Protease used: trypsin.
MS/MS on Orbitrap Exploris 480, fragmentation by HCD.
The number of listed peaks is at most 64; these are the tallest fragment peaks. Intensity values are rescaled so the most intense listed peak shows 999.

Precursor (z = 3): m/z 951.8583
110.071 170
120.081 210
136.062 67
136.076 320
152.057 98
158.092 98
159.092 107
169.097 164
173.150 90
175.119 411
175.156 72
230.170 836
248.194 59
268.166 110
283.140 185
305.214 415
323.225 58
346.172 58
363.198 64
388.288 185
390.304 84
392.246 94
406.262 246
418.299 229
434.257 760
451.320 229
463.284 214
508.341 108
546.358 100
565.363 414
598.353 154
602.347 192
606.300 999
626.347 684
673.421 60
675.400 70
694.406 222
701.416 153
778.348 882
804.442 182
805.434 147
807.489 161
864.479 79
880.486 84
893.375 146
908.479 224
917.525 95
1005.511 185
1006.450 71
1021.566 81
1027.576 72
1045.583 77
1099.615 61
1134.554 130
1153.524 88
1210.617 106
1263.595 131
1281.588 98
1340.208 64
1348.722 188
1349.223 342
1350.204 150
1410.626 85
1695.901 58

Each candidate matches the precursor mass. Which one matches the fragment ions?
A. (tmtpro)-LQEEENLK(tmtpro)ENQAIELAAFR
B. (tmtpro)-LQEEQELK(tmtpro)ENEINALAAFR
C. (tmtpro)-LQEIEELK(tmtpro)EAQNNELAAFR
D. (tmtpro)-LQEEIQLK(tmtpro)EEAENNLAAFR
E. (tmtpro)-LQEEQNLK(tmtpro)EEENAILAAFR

Select D ((tmtpro)-LQEEIQLK(tmtpro)EEAENNLAAFR).

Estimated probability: 99%
Ion assignments:
  175.119 y1
  805.434 y7
  1005.511 y9
  1134.554 y10
  1263.595 y11
  1695.901 y12
  418.299 b1
  546.358 b2
  675.400 b3
  804.442 b4
  917.525 b5
  1045.583 b6
  158.092 y1-NH3
  1027.576 b6-H2O
  390.304 a1
  120.081 F immonium
  305.214 tag ion